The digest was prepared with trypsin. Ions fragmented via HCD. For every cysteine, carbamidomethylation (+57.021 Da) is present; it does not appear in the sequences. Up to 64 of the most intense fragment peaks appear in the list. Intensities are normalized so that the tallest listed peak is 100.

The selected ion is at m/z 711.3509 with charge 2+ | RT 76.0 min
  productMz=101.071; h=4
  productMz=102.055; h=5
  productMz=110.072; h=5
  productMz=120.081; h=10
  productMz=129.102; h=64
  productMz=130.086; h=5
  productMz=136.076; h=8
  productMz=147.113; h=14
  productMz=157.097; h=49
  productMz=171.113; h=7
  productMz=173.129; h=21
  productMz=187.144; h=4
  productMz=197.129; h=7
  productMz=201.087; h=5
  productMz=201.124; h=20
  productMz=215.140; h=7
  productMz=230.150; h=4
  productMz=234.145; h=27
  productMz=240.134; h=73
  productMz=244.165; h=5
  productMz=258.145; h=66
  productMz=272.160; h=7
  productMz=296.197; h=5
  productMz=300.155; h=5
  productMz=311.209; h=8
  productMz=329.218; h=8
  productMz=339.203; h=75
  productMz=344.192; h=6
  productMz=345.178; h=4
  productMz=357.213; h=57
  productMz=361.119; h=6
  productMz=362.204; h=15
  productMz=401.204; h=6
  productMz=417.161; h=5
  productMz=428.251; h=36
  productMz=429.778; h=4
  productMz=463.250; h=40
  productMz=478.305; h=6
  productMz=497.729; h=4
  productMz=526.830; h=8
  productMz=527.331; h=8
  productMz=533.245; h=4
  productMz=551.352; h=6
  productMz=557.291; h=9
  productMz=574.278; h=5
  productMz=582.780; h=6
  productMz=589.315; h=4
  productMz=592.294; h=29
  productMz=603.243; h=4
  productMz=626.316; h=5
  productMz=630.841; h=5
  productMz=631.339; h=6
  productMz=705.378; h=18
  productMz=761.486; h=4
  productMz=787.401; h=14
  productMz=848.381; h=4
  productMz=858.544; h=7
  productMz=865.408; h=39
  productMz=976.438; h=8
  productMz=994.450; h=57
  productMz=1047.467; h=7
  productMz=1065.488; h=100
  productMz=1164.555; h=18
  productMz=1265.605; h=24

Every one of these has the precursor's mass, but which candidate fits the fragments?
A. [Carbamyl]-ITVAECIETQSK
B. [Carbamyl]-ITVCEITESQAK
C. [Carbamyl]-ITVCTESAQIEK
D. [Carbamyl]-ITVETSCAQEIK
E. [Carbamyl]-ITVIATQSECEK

[Carbamyl]-ITVAECIETQSK, listed as A. b and y ion matches: 19 for A, 9 for B, 9 for C, 9 for D and 9 for E.

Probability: 99%
Marked peaks: imm. Q at 101.071; imm. E at 102.055; a1 at 129.102; y1-NH3 at 130.086; y1 at 147.113; b1 at 157.097; internal-VA at 171.113; internal-TV-CO at 173.129; internal-AE at 201.087; internal-TV at 201.124; a2 at 230.150; y2 at 234.145; b2-H2O at 240.134; b2 at 258.145; internal-TVA at 272.160; internal-VAE at 300.155; a3 at 329.218; b3-H2O at 339.203; y3-H2O at 344.192; y3-NH3 at 345.178; b3 at 357.213; internal-AEC at 361.119; y3 at 362.204; internal-TVAE at 401.204; b4 at 428.251; y4 at 463.250; y8++ at 497.729; y9++ at 533.245; b5 at 557.291; y5-H2O at 574.278; y10++ at 582.780; y5 at 592.294; y6 at 705.378; y7-NH3 at 848.381; y7 at 865.408; y8-H2O at 976.438; y8 at 994.450; y9 at 1065.488; y10 at 1164.555; y11 at 1265.605